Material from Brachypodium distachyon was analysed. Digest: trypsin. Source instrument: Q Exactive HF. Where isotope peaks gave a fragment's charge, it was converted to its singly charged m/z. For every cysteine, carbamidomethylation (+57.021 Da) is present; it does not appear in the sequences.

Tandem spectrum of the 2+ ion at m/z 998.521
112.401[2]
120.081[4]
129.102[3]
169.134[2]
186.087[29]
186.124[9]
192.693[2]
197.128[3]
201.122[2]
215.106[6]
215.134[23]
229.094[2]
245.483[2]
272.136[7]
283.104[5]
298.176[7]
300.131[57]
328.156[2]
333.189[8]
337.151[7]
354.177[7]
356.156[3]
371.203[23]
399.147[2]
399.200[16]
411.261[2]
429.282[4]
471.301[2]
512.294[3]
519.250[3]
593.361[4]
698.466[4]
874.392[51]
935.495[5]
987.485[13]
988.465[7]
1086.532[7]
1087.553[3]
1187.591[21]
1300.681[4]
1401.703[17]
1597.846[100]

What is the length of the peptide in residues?
The peptide has 19 residues.

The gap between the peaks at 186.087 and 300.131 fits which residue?
It works out to 114.044, which fits asparagine (N) (residue mass 114.043).

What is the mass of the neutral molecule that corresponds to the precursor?
By the relation M = (m/z − 1.00728) × 2, M is 1995.027 Da.

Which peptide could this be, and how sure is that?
{"ANNVPVTLTVIPEEADASR": "99%"}

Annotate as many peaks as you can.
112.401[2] [none]
120.081[4] [none]
129.102[3] [none]
169.134[2] [int. VP-CO]
186.087[29] [b2]
186.124[9] [none]
192.693[2] [none]
197.128[3] [int. VP]
201.122[2] [int. VT]
215.106[6] [none]
215.134[23] [none]
229.094[2] [int. NN]
245.483[2] [none]
272.136[7] [a3]
283.104[5] [b3-NH3]
298.176[7] [int. PVT]
300.131[57] [b3]
328.156[2] [none]
333.189[8] [y3]
337.151[7] [none]
354.177[7] [none]
356.156[3] [none]
371.203[23] [a4]
399.147[2] [none]
399.200[16] [b4]
411.261[2] [int. PVTL]
429.282[4] [none]
471.301[2] [none]
512.294[3] [none]
519.250[3] [y5]
593.361[4] [none]
698.466[4] [none]
874.392[51] [y8]
935.495[5] [none]
987.485[13] [y9]
988.465[7] [none]
1086.532[7] [y10]
1087.553[3] [none]
1187.591[21] [y11]
1300.681[4] [y12]
1401.703[17] [none]
1597.846[100] [y15]

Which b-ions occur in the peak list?
b2, b3 and b4.

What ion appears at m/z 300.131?
m/z 300.131 is labelled b3, which refers to the first 3 residues (ANN), charge 1+.

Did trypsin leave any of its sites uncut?
There are none.

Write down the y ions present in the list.
y3, y5, y8, y9, y10, y11, y12 and y15.